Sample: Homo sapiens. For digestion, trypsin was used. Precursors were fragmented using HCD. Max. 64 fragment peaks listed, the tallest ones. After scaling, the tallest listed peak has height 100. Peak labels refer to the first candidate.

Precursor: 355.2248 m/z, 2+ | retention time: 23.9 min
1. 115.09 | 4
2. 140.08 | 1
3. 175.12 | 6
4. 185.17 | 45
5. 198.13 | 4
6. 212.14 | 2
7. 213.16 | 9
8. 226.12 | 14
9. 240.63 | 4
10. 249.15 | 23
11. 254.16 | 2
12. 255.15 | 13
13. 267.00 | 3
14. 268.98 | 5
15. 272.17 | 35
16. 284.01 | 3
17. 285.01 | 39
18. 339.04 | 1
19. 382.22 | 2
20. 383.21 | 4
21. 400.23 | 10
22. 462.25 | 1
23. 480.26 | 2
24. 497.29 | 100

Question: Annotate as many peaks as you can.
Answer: 175.12: y1; 272.17: y2; 400.23: y3; 497.29: y4; 249.15: y4^2+; 213.16: b2; 254.16: y2-H2O; 255.15: y2-NH3; 382.22: y3-H2O; 383.21: y3-NH3; 480.26: y4-NH3; 240.63: y4-NH3^2+; 185.17: a2; 198.13: PQ-CO internal; 226.12: PQ internal

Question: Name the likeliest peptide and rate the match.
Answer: LVPQPR (prob. 95%)

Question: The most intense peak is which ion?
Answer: The signal at m/z 497.29 corresponds to y4, namely the last 4 residues (PQPR), charge 1+.